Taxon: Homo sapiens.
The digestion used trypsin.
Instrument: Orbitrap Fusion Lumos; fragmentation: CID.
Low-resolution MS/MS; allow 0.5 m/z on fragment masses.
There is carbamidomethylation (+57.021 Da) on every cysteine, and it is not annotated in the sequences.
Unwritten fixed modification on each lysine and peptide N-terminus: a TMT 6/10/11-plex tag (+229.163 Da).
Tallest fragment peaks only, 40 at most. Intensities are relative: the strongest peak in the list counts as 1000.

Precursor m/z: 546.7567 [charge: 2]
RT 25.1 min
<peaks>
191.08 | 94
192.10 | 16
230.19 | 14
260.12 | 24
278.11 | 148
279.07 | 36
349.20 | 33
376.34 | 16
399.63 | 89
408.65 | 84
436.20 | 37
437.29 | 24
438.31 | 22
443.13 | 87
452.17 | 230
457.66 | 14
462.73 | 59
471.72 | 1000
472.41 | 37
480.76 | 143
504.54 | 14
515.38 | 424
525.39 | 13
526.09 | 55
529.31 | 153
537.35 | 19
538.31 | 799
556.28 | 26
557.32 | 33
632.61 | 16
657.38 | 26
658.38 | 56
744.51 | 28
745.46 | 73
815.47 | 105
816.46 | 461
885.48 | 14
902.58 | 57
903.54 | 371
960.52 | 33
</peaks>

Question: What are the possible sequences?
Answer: YYTSASGD [0.99]

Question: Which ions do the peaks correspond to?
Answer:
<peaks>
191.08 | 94 y2
192.10 | 16 ?
230.19 | 14 ?
260.12 | 24 y3-H2O
278.11 | 148 y3
279.07 | 36 ?
349.20 | 33 y4
376.34 | 16 ?
399.63 | 89 ?
408.65 | 84 ?
436.20 | 37 y5
437.29 | 24 ?
438.31 | 22 ?
443.13 | 87 ?
452.17 | 230 ?
457.66 | 14 ?
462.73 | 59 ?
471.72 | 1000 ?
472.41 | 37 ?
480.76 | 143 ?
504.54 | 14 ?
515.38 | 424 ?
525.39 | 13 ?
526.09 | 55 ?
529.31 | 153 ?
537.35 | 19 ?
538.31 | 799 ?
556.28 | 26 b2
557.32 | 33 ?
632.61 | 16 ?
657.38 | 26 b3
658.38 | 56 ?
744.51 | 28 b4
745.46 | 73 ?
815.47 | 105 b5
816.46 | 461 ?
885.48 | 14 ?
902.58 | 57 b6
903.54 | 371 ?
960.52 | 33 ?
</peaks>

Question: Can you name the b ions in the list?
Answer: b2, b3, b4, b5 and b6.

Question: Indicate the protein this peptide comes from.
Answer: Heat shock protein HSP 90-alpha (HSP90AA1, P07900), residues 465 to 472.

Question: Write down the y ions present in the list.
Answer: y2, y3, y4 and y5.

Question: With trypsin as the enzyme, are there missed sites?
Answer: None present.